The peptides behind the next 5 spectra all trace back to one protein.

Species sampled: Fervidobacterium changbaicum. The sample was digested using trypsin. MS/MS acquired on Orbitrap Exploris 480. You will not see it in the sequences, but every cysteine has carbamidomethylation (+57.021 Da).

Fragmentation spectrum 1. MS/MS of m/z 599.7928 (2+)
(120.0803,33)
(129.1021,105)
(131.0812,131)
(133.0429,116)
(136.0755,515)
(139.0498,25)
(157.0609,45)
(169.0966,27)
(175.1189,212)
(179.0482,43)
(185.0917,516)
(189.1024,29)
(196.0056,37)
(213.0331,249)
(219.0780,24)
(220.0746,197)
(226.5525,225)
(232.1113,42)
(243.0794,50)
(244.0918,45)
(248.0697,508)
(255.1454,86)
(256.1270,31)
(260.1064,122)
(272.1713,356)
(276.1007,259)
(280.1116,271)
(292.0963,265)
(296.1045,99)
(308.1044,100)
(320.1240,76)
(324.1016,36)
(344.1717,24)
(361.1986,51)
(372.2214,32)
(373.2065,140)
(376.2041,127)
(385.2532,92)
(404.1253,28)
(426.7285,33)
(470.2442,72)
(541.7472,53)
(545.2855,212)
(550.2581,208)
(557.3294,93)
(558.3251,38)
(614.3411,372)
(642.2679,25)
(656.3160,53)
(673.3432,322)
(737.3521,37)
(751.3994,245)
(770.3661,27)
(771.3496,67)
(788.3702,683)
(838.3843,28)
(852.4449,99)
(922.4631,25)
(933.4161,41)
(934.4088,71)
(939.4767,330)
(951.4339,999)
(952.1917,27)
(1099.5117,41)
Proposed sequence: VCSTHGPVWR (0.99)
Peak identities: 175.12 = y(1), 361.20 = y(2), 614.34 = y(5), 751.40 = y(6), 376.20 = y(6)²⁺, 852.44 = y(7), 426.73 = y(7)²⁺, 939.48 = y(8), 470.24 = y(8)²⁺, 1099.51 = y(9), 550.26 = y(9)²⁺, 260.11 = b(2), 642.27 = b(6), 838.38 = b(8), 344.17 = y(2)-NH3, 541.75 = y(9)-NH3²⁺, 232.11 = a(2), 133.04 = C(cam) immonium

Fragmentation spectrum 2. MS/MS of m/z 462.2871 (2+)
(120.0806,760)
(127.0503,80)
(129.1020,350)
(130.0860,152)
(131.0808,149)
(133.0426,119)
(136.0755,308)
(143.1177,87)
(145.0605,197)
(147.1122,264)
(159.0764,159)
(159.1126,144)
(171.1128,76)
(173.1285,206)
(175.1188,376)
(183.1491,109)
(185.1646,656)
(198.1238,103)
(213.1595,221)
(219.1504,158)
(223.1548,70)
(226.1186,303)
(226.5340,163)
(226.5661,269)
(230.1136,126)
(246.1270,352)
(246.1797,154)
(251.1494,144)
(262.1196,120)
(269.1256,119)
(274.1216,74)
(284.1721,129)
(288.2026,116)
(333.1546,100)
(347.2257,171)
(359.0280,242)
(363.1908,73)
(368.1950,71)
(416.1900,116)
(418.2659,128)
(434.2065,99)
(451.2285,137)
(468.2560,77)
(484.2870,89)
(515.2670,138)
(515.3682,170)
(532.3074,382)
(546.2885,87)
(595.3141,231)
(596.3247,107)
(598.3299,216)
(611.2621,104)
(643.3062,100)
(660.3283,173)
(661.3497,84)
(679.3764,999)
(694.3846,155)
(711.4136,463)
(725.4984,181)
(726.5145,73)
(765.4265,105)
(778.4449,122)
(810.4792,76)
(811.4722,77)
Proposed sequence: LVINLSHK (0.99)
Peak identities: 147.11 = y(1), 284.17 = y(2), 484.29 = y(4), 598.33 = y(5), 711.41 = y(6), 810.48 = y(7), 213.16 = b(2), 129.10 = y(1)-H2O, 130.09 = y(1)-NH3, 694.38 = y(6)-NH3, 185.16 = a(2)

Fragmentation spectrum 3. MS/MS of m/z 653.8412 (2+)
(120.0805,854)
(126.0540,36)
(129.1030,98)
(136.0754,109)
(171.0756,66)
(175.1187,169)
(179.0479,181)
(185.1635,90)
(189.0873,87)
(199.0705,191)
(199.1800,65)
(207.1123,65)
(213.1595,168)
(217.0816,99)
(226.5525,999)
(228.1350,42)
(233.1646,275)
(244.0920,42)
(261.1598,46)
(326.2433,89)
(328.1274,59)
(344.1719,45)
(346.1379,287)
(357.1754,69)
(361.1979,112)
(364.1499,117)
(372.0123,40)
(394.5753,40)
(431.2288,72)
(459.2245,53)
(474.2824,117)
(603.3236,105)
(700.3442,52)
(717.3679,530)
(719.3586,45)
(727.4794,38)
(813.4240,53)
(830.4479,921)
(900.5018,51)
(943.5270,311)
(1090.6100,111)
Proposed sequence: ESFIINEIWR (0.99)
Peak identities: 175.12 = y(1), 361.20 = y(2), 474.28 = y(3), 603.32 = y(4), 717.37 = y(5), 830.45 = y(6), 943.53 = y(7), 1090.61 = y(8), 217.08 = b(2), 364.15 = b(3), 344.17 = y(2)-NH3, 700.34 = y(5)-NH3, 813.42 = y(6)-NH3, 199.07 = b(2)-H2O, 346.14 = b(3)-H2O, 459.22 = b(4)-H2O, 189.09 = a(2), 228.14 = internal IN, 233.16 = internal FI-CO, 244.09 = internal NE, 261.16 = internal FI, 357.18 = internal INE, 120.08 = F immonium

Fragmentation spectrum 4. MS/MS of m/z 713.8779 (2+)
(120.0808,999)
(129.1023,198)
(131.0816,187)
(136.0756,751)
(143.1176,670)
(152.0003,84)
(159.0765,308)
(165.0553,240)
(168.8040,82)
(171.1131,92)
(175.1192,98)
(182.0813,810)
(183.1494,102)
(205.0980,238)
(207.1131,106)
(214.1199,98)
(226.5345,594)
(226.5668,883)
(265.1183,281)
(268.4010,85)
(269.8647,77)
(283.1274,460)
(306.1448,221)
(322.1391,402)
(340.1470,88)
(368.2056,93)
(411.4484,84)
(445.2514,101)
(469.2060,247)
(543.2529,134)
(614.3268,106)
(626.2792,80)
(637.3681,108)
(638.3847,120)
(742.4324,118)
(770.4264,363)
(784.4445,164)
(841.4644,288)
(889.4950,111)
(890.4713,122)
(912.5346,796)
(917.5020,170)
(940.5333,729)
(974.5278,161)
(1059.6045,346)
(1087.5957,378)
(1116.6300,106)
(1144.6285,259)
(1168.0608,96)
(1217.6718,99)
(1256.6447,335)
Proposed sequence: GLPNRVFGVFGTY (0.99)
Peak identities: 182.08 = y(1), 283.13 = y(2), 340.15 = y(3), 1256.64 = y(11), 171.11 = b(2), 637.37 = b(6), 784.44 = b(7), 841.46 = b(8), 940.53 = b(9), 1087.60 = b(10), 1144.63 = b(11), 265.12 = y(2)-H2O, 322.14 = y(3)-H2O, 469.21 = y(4)-H2O, 614.33 = b(12)-H2O²⁺, 143.12 = a(2), 912.53 = a(9), 1059.60 = a(10), 1116.63 = a(11), 131.08 = internal GT-CO, 159.08 = internal GT, 205.10 = internal FG, 306.14 = internal FGT, 368.21 = internal PNR, 120.08 = F immonium, 136.08 = Y immonium

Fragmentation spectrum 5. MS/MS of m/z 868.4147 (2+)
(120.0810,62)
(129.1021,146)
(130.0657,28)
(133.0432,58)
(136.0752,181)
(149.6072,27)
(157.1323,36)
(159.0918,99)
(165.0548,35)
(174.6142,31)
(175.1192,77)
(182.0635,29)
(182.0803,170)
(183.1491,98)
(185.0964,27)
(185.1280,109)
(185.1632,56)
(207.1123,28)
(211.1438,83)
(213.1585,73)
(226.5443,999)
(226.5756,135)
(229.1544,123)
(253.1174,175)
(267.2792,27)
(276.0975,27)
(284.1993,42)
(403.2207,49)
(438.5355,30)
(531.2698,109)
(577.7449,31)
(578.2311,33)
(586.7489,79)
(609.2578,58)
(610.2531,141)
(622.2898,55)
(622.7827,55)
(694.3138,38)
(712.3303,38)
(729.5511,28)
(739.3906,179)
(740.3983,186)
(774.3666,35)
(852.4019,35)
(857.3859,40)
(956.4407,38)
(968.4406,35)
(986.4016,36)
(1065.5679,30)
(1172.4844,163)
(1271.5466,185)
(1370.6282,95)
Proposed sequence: WSKYEYEEGVVIAY (0.99)
Peak identities: 182.08 = y(1), 253.12 = y(2), 694.31 = b(5), 857.39 = b(6), 1172.48 = b(9), 586.75 = b(9)²⁺, 1271.55 = b(10), 1370.63 = b(11), 577.74 = b(9)-H2O²⁺, 578.23 = b(9)-NH3²⁺, 136.08 = Y immonium, 159.09 = W immonium

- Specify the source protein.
  FprA family A-type flavoprotein (CBS1_09745, A0ABX5QU41).

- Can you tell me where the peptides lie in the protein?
  VCSTHGPVWR (221-230), WSKYEYEEGVVIAY (243-256), ESFIINEIWR (292-301), LVINLSHK (323-330), GLPNRVFGVFGTY (331-343).

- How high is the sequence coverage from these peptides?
  Together they cover 55 out of 397 residues (14%).